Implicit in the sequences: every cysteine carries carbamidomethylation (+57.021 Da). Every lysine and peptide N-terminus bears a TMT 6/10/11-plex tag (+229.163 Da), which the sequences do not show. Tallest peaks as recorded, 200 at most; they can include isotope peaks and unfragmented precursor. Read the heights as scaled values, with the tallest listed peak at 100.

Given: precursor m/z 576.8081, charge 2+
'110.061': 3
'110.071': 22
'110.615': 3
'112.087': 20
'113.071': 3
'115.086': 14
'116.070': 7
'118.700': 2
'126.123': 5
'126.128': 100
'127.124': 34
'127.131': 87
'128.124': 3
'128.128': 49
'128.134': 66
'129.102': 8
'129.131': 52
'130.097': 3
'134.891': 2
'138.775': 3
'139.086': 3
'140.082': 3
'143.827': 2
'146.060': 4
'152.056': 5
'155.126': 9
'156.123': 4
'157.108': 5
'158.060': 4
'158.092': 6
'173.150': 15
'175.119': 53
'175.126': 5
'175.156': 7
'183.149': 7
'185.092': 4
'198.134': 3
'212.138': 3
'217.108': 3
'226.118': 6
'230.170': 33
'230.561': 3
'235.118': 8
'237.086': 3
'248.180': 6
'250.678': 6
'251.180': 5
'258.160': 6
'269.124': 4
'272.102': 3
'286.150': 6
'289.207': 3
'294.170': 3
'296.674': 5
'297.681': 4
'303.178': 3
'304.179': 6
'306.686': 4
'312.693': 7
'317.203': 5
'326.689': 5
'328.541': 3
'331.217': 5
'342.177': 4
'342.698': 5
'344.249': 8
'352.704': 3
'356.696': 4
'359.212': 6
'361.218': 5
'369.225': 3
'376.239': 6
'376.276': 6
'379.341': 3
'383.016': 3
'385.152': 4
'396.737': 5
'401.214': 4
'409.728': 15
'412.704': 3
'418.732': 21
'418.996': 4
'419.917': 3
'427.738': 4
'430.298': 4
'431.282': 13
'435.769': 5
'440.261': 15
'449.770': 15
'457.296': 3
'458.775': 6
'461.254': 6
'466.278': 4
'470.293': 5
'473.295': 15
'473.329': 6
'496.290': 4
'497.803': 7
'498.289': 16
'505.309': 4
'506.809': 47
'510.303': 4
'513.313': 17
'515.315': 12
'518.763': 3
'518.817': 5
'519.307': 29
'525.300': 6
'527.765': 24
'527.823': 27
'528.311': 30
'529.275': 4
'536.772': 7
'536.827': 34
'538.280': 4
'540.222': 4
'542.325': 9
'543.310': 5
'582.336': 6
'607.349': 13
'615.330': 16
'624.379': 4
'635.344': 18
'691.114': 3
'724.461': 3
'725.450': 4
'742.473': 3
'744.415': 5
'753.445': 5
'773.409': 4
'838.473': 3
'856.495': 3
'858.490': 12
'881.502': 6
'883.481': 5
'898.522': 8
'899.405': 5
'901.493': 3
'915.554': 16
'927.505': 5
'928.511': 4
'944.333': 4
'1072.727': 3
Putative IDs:
1) SRS[+79.9663]PIQR, probability 75%
2) SRS[+79.9663]PLQR, probability 15%
These differ only by I and L, which have the same mass.
Peak annotations, taking the likeliest candidate: 112.087 = immonium R-NH3; 126.123 = reporter; 126.128 = reporter; 127.124 = reporter; 127.131 = reporter; 128.124 = reporter; 128.128 = reporter; 128.134 = reporter; 129.131 = reporter; 157.108 = y1-H2O; 158.092 = y1-NH3; 175.119 = y1; 230.170 = intact tag; 286.150 = y2-NH3; 289.207 = a1; 303.178 = y2; 317.203 = b1; 473.295 = b2; 496.290 = y4-NH3; 513.313 = y4; 527.823 = precursor-H3PO4²⁺; 542.325 = b3-H3PO4; 582.336 = y5-H3PO4

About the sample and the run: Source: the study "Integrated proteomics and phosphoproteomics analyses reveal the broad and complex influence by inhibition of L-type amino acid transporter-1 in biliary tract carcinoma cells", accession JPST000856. The biological material was derived from Homo sapiens. Protein digestion was performed with trypsin. The data come from Q Exactive.